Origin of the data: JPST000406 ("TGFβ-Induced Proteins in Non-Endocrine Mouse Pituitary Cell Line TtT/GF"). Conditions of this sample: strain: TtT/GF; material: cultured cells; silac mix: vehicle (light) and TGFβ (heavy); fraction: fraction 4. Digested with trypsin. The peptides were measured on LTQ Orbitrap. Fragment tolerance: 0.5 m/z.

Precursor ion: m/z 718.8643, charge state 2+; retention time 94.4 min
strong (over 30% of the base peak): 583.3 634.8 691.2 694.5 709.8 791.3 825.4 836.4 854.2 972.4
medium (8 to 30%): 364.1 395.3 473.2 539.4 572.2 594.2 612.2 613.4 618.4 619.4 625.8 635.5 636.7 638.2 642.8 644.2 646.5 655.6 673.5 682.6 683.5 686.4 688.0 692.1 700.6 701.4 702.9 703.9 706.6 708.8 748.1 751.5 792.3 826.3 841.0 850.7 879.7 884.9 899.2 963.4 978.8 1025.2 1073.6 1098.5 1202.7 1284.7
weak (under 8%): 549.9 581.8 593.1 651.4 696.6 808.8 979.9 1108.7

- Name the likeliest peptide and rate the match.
  YAETFLEPWFK[Label:13C(6)]
Probability correct: 0.99
Could also be: nothing close

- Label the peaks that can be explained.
  364.1 b3, 583.3 y4, 594.2 b5-18, 612.2 b5, 613.4 b5 M+1, 709.8 prec-18^2, 825.4 y6, 826.3 y6 M+1, 836.4 b7-18, 854.2 b7, 972.4 y7, 1073.6 y8, 1202.7 y9, 1284.7 b10

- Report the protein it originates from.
  THUMP domain-containing protein 1 (Thumpd1, Q99J36), residues 179 to 189.